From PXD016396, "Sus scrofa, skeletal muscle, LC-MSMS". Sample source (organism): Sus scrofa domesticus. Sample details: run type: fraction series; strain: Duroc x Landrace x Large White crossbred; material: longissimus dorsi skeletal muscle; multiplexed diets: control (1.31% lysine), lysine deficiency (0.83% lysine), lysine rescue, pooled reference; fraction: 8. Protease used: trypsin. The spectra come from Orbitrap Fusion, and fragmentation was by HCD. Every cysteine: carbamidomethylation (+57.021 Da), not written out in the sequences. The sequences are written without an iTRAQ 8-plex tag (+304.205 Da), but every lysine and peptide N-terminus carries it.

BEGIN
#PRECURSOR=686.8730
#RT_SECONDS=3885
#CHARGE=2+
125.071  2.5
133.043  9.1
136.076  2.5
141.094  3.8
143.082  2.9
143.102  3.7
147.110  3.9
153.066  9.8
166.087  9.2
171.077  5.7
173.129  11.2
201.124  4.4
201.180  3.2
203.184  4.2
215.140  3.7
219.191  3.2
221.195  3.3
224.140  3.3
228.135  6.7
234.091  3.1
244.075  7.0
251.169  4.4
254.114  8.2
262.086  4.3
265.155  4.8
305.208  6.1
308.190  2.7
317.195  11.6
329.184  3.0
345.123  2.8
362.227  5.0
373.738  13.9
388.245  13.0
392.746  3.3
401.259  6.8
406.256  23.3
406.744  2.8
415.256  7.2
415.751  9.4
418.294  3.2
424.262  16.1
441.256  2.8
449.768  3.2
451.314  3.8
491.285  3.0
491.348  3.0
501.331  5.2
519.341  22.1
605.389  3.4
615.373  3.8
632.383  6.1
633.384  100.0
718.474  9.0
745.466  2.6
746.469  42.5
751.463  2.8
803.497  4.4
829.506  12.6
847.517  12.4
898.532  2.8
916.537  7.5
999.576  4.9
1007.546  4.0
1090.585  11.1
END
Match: TLNLTCTVF
How sure: confident
Modifications: only the fixed ones
Chemical formula: C54[13C]7H101N14[15N]O18S
Calculated mass: 1371.7375 Da
Error: -4.4 ppm
Matched intensity: 60%
Bonds covered: 8 of 8
Precursor neutral mass: 1371.731 Da
Peak labels:
b3: 633.384
b4: 746.469
b1: 406.256
b2: 519.341
b5-H2O: 829.506
b5: 847.517
internal TV-CO: 173.129
b7-H2O: 1090.585
y1: 166.087
imm(C(cam)): 133.043
a4: 718.474
internal TC-H2O: 244.075
internal LN: 228.135
b2-H2O: 501.331
y2: 265.155
internal TV: 201.124
internal TC: 262.086
b6: 1007.546
b3-H2O: 615.373
internal LT: 215.140
a3: 605.389
internal TC-CO: 234.091
internal NLT: 329.184
a2: 491.348